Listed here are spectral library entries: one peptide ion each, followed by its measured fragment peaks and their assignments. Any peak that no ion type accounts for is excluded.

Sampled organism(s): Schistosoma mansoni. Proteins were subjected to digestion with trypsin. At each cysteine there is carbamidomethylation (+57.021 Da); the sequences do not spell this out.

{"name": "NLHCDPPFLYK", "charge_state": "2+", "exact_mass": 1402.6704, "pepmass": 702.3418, "mzs": [764.434,110.072,136.076,129.102,120.081,310.177,147.113,365.195,640.252,130.087,413.123,200.140,347.183,455.268,981.428,342.181,298.097,623.222,667.383,251.151,358.212,213.087,185.093], "intensities": [100,68,40,40,28,21,21,17,16,16,16,13,13,11,9,5,5,5,5,4,3,3,3], "assignment": ["y6+","H immonium","Y immonium","y1-H2O+","F immonium","y2+","y1+","b3+","b5+","y1-NH3+","HCD internal","a2+","b3-H2O+","PPFL internal","b8+","PPF internal","HC internal","b5-NH3+","y5+","LH internal","PFL internal","DP internal","DP-CO internal"]}
Posterior probability: 99%